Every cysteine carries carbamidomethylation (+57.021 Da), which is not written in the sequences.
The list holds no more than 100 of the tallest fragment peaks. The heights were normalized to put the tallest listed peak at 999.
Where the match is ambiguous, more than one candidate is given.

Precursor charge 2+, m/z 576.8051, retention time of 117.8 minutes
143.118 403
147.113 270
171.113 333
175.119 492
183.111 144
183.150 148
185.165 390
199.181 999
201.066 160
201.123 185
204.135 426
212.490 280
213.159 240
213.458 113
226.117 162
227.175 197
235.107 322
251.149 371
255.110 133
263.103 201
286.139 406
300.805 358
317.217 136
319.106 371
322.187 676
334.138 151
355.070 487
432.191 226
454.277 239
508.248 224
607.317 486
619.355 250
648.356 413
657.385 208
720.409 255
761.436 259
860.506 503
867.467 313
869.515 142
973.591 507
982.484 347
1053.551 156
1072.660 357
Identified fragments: 143.118 is a2; 171.113 is b2; 175.119 is y1; 286.139 is b3; 322.187 is y2; 334.138 is int. ADF; 508.248 is y4; 607.317 is y5; 720.409 is y6; 867.467 is y7; 982.484 is y8; 1053.551 is y9
Matches: {"VADFLVADFR": "99%"}
Molecular formula: C54H81N13O15
Calculated mass: 1151.5975 Da
Matched intensity: 32%
Cleavages seen: 8 of 9
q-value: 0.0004
Observed mass: 1151.596 Da
Specificity: one end was not made by the enzyme
Stretches of unproven order: A7-D8

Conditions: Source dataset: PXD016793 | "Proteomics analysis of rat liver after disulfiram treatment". The sample was sourced from Rattus norvegicus. Sample details: strain: Sprague-Dawley; material: liver; treatment: none (standard diet alone); dose: 0 mg/kg body weight; medium: standard diet; time: 12 weeks. Digestion: trypsin. The peptide ions were fragmented by HCD; the mass spectrometer was Q Exactive.